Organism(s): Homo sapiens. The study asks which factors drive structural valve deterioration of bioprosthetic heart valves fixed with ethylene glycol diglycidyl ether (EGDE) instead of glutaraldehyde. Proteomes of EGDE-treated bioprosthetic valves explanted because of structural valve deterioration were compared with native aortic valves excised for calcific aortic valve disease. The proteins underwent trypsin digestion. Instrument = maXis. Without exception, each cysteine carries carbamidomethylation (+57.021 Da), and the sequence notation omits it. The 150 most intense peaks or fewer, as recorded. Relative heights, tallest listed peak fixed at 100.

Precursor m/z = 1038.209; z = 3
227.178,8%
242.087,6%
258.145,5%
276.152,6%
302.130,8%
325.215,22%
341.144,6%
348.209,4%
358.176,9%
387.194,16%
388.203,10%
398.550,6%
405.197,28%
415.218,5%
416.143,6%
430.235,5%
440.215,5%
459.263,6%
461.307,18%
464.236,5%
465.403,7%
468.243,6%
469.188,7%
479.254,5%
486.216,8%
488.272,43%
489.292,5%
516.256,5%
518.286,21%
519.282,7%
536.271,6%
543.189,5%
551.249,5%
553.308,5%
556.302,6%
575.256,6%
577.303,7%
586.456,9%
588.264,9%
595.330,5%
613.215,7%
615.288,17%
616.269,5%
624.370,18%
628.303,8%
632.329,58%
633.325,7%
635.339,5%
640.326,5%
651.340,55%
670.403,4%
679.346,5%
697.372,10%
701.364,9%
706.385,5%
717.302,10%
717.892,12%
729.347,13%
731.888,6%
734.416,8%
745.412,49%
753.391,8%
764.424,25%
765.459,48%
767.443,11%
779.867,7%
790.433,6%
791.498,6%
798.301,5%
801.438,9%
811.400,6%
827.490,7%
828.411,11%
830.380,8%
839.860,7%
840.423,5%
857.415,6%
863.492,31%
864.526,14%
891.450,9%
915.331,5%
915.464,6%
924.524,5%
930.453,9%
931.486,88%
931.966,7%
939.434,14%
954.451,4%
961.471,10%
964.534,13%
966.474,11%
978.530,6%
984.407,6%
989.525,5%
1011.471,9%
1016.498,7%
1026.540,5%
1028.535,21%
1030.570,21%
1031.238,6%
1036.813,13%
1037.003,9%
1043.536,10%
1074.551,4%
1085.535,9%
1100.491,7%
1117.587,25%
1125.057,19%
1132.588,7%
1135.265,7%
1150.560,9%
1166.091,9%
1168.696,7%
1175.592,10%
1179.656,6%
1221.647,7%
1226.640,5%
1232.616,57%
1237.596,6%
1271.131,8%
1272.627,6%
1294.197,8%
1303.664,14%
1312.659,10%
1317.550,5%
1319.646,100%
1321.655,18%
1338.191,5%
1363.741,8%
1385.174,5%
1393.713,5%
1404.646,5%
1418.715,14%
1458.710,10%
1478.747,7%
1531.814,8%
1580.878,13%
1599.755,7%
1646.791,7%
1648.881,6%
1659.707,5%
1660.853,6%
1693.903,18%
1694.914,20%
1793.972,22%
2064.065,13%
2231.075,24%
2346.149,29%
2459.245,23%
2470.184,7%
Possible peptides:
- LLVYYIVTGEQ(deam)TAELVSDSVWLNIEEK (85%)
- LLVYYIVTGEQTAELVSDSVWLNIEEK isolated at M+1 (10%)
The 1 Da shift has two readings: isotope or deamidation.
Explained intensity: 40%; Cleavages seen: 17 of 26; From protein: Complement C5 (C5, P01031); Protein's organism: Homo sapiens; Observed mass: 3111.605 Da
Identified fragments, assuming the first:
- 227.178: b2+
- 258.145: y2-H2O+
- 276.152: y2+
- 387.194: y3-H2O+
- 405.197: y3+
- 415.218: int TAEL
- 518.286: y4+
- 615.288: y5-NH3+
- 632.329: y5+
- 701.364: y12-NH3++
- 745.412: y6+
- 765.459: b6+
- 864.526: b7+
- 931.486: y7+
- 1030.570: y8+
- 1117.587: y9+
- 1125.057: y20++
- 1166.091: y21-NH3++
- 1232.616: y10+
- 1303.664: y23-H2O++
- 1312.659: y23++
- 1319.646: y11+
- 1363.741: b12-H2O+
- 1385.174: y24-H2O++
- 1418.715: y12+
- 1531.814: y13+
- 1660.853: y14+
- 1694.914: b15+
- 1793.972: b16+
- 2231.075: y20-H2O+